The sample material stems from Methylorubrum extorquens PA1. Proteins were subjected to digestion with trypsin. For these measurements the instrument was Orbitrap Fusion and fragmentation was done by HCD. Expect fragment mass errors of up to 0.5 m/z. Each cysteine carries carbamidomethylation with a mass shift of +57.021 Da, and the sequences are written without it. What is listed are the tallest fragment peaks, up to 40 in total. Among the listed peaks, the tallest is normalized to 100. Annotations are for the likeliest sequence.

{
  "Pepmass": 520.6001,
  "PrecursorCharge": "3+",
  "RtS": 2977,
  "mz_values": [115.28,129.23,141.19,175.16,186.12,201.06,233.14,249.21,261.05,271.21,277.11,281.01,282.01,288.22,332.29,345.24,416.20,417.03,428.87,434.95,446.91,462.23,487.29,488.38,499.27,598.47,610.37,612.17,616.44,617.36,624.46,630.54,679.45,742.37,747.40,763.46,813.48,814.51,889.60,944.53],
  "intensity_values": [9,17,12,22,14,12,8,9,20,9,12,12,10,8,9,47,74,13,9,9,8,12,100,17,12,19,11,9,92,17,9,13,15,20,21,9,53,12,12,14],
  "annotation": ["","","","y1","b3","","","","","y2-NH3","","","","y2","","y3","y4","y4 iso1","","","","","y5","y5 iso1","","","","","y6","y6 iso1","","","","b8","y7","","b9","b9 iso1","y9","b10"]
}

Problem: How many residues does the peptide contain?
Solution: It has 16 residues.

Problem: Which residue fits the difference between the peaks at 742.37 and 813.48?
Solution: Between the peaks lies a gap of 71.11, matching alanine (A), for which the residue mass is 71.04.

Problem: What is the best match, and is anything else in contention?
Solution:
* GGAEDKIAAMEAAGIR	0.99